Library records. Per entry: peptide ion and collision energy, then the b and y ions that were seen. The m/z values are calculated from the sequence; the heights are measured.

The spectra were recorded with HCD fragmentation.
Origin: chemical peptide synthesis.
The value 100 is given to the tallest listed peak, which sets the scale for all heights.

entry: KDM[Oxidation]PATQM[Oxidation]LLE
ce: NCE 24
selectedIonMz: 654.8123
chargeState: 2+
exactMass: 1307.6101
peaks:
- [148.060, 17, "y_1"]
- [244.129, 1, "b_2"]
- [261.145, 48, "y_2"]
- [374.229, 6, "y_3"]
- [391.165, 23, "b_3"]
- [394.684, 5, "b_7²⁺"]
- [468.202, 100, "b_8²⁺"]
- [488.217, 1, "b_4"]
- [521.264, 7, "y_4"]
- [524.744, 84, "b_9²⁺"]
- [559.254, 18, "b_5"]
- [581.286, 51, "b_10²⁺"]
- [649.323, 5, "y_5"]
- [660.302, 11, "b_6"]
- [750.370, 4, "y_6"]
- [788.361, 16, "b_7"]
- [918.460, 12, "y_8"]
- [935.396, 37, "b_8"]
- [1048.480, 66, "b_9"]
- [1161.564, 7, "b_10"]

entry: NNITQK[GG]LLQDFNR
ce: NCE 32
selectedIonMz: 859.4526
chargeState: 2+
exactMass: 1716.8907
peaks:
- [175.119, 11, "y_1"]
- [229.093, 100, "b_2"]
- [289.162, 9, "y_2"]
- [342.177, 41, "b_3"]
- [436.230, 40, "y_3"]
- [443.225, 14, "b_4"]
- [551.257, 39, "y_4"]
- [571.283, 4, "b_5"]
- [574.315, 3, "y_8²⁺"]
- [638.344, 2, "y_9²⁺"]
- [679.316, 53, "y_5"]
- [688.868, 8, "y_10²⁺"]
- [745.410, 5, "y_11²⁺"]
- [792.400, 73, "y_6"]
- [802.431, 15, "y_12²⁺"]
- [813.421, 6, "b_6"]
- [905.484, 81, "y_7"]
- [926.505, 3, "b_7"]
- [1147.622, 56, "y_8"]
- [1275.680, 39, "y_9"]
- [1376.728, 91, "y_10"]
- [1489.812, 10, "y_11"]

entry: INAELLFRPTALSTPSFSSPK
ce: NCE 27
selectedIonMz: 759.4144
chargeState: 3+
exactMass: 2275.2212
peaks:
- [228.134, 60, "b_2"]
- [244.166, 10, "y_2"]
- [299.171, 24, "b_3"]
- [331.198, 3, "y_3"]
- [375.195, 13, "y_7²⁺"]
- [418.230, 2, "y_4"]
- [425.719, 3, "y_8²⁺"]
- [428.214, 26, "b_4"]
- [479.279, 5, "b_8²⁺"]
- [541.298, 15, "b_5"]
- [565.298, 2, "y_5"]
- [613.848, 6, "b_11²⁺"]
- [652.330, 3, "y_6"]
- [654.382, 5, "b_6"]
- [660.346, 5, "y_13²⁺"]
- [670.390, 2, "b_12²⁺"]
- [713.906, 2, "b_13²⁺"]
- [738.396, 18, "y_14²⁺"]
- [749.383, 38, "y_7"]
- [801.451, 2, "b_7"]
- [811.930, 59, "y_15²⁺"]
- [850.430, 10, "y_8"]
- [868.473, 76, "y_16²⁺"]
- [925.015, 69, "y_17²⁺"]
- [937.463, 18, "y_9"]
- [957.552, 7, "b_8"]
- [989.536, 47, "y_18²⁺"]
- [1017.039, 3, "b_19²⁺"]
- [1025.054, 100, "y_19²⁺"]
- [1050.547, 5, "y_10"]
- [1065.565, 2, "b_20²⁺"]
- [1082.076, 40, "y_20²⁺"]
- [1121.584, 2, "y_11"]
- [1226.689, 5, "b_11"]
- [1319.684, 6, "y_13"]
- [1339.773, 2, "b_12"]
- [1527.853, 1, "b_14"]

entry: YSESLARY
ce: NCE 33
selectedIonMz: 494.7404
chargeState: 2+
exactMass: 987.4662
peaks:
- [182.081, 5, "y_1"]
- [251.103, 21, "b_2"]
- [338.182, 9, "y_2"]
- [380.145, 1, "b_3"]
- [404.203, 2, "b_7²⁺"]
- [409.219, 25, "y_3"]
- [522.303, 20, "y_4"]
- [609.336, 71, "y_5"]
- [738.378, 82, "y_6"]
- [807.400, 12, "b_7"]
- [825.410, 100, "y_7"]

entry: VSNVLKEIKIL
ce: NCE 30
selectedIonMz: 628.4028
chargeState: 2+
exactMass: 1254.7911
peaks:
- [132.102, 13, "y_1"]
- [187.108, 22, "b_2"]
- [245.186, 69, "y_2"]
- [301.151, 52, "b_3"]
- [373.281, 22, "y_3"]
- [400.219, 37, "b_4"]
- [478.331, 2, "y_8²⁺"]
- [486.365, 9, "y_4"]
- [506.314, 18, "b_9²⁺"]
- [513.303, 31, "b_5"]
- [535.353, 16, "y_9²⁺"]
- [562.856, 100, "b_10²⁺"]
- [578.869, 31, "y_10²⁺"]
- [615.408, 7, "y_5"]
- [641.398, 5, "b_6"]
- [743.503, 25, "y_6"]
- [770.441, 39, "b_7"]
- [856.587, 33, "y_7"]
- [883.525, 76, "b_8"]
- [955.655, 6, "y_8"]
- [1011.620, 31, "b_9"]
- [1069.698, 6, "y_9"]
- [1156.730, 3, "y_10"]

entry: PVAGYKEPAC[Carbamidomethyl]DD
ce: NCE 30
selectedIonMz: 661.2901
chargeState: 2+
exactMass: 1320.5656
peaks:
- [134.045, 7, "y_1"]
- [197.128, 99, "b_2"]
- [249.072, 23, "y_2"]
- [268.166, 33, "b_3"]
- [325.187, 15, "b_4"]
- [409.102, 32, "y_3"]
- [457.243, 8, "b_9²⁺"]
- [488.250, 6, "b_5"]
- [537.258, 13, "b_10²⁺"]
- [577.192, 80, "y_5"]
- [594.771, 19, "b_11²⁺"]
- [706.235, 13, "y_6"]
- [745.388, 22, "b_7"]
- [834.330, 16, "y_7"]
- [913.478, 19, "b_9"]
- [997.393, 10, "y_8"]
- [1054.415, 31, "y_9"]
- [1073.508, 9, "b_10"]
- [1125.452, 100, "y_10"]
- [1224.520, 19, "y_11"]

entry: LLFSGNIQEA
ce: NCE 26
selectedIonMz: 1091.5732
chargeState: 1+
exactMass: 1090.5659
peaks:
- [227.175, 12, "b_2"]
- [347.156, 24, "y_3"]
- [374.244, 9, "b_3"]
- [460.240, 8, "y_4"]
- [461.276, 7, "b_4"]
- [518.297, 5, "b_5"]
- [574.283, 4, "y_5"]
- [631.305, 7, "y_6"]
- [632.340, 72, "b_6"]
- [718.337, 15, "y_7"]
- [745.424, 100, "b_7"]
- [865.405, 25, "y_8"]
- [873.483, 25, "b_8"]
- [978.489, 2, "y_9"]
- [1002.525, 27, "b_9"]